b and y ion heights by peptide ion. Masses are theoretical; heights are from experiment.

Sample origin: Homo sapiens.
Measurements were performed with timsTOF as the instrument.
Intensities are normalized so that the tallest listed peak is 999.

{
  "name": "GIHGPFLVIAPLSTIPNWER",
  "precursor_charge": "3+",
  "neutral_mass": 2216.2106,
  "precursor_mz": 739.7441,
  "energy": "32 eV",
  "m_z": [308.17,365.19,411.24,467.78,503.30,551.82,606.82,608.37,609.31,642.34,651.88,701.34,702.41,722.40,814.42,821.47,915.47,934.55,1002.50,1005.59,1212.64,1283.67],
  "int": [266,374,999,338,497,379,343,451,312,446,46,681,599,338,108,159,261,266,543,343,307,333],
  "label": ["b3","b4","b8++","b9++","b10++","b11++","y10++","b12++","b6","y11++","b13++","y5","b14++","b7","y6","b8","y7","b9","y8","b10","y10","y11"]
}

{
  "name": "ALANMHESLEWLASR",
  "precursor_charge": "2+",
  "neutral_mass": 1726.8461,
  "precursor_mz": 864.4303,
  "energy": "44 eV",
  "m_z": [256.17,333.19,370.21,446.27,501.25,632.35,638.31,761.39,767.35,854.38,874.48,961.51,967.47,1090.55,1096.51,1358.65],
  "int": [488,284,704,102,715,863,590,760,999,693,988,465,522,613,568,409],
  "label": ["b3","y3","b4","y4","b5","y5","b6","y6","b7","b8","y7","y8","b9","y9","b10","y11"]
}

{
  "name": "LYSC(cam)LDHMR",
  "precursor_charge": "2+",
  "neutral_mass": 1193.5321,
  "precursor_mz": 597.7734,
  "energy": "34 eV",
  "m_z": [277.15,443.22,524.22,558.25,671.33,752.33,831.36,889.39,918.39,1081.46],
  "int": [100,351,214,849,561,87,341,170,999,134],
  "label": ["b2","y3","b4","y4","y5","b6","y6","b7","y7","y8"]
}

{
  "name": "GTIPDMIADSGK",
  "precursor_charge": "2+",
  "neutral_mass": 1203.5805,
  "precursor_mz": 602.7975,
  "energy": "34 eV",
  "m_z": [291.17,369.21,406.19,477.23,484.24,590.31,615.28,721.35,836.38,933.43],
  "int": [817,634,682,788,365,423,567,615,720,999],
  "label": ["y3","b4","y4","y5","b5","y6","b6","y7","y8","y9"]
}

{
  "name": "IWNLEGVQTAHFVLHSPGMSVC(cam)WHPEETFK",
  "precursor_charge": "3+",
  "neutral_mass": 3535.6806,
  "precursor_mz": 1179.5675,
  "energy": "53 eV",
  "m_z": [395.23,414.21,524.27,527.30,656.34,750.37,812.43,852.88,887.43,896.40,916.98,940.49,964.92,1248.58,1396.70,1442.69,1505.70],
  "int": [371,363,590,272,969,802,999,515,462,439,598,227,386,371,76,159,356],
  "label": ["y3","b3","y4","b4","b5","y6","b7","y14++","y7","y15++","b16++","b8","y16++","y21++","b12","b25++","y26++"]
}

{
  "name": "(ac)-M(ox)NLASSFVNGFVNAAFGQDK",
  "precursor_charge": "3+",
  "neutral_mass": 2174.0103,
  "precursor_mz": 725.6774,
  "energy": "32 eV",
  "m_z": [262.14,425.71,447.22,488.22,548.77,577.29,594.29,634.31,665.33,736.36,850.41,949.47,1096.54],
  "int": [358,635,358,195,559,390,999,672,390,415,446,434,195],
  "label": ["y2","y8++","y4","b4","y10++","y11++","y5","y12++","y6","y7","y8","y9","y10"]
}

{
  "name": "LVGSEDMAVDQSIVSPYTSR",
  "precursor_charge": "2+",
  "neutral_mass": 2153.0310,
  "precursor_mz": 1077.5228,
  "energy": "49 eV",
  "m_z": [357.21,623.31,710.35,803.36,809.42,1009.53,1145.51,1252.62,1422.72],
  "int": [459,999,586,758,655,505,494,597,723],
  "label": ["b4","y5","y6","b8","y7","y9","b11","y11","y13"]
}

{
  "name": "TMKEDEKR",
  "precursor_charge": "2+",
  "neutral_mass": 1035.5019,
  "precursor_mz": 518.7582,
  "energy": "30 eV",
  "m_z": [303.21,432.26,490.23,547.28,676.33,734.30,804.42,935.46],
  "int": [907,962,724,669,999,202,394,385],
  "label": ["y2","y3","b4","y4","y5","b6","y6","y7"]
}

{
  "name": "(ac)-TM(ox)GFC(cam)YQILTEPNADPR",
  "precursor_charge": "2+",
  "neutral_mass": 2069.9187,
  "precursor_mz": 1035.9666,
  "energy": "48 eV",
  "m_z": [272.17,669.33,798.37,899.42,1012.51,1253.65,1402.60,1416.71],
  "int": [320,999,640,268,379,144,320,731],
  "label": ["y2","y6","y7","y8","y9","y11","b11","y12"]
}

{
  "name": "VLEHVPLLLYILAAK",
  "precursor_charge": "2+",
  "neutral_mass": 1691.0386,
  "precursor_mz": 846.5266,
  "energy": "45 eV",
  "m_z": [402.27,479.26,578.33,678.42,788.47,1014.63,1017.67,1114.72,1177.70,1213.79],
  "int": [802,999,809,239,239,148,232,718,345,197],
  "label": ["y4","b4","b5","y6","b7","b9","y9","y10","b10","y11"]
}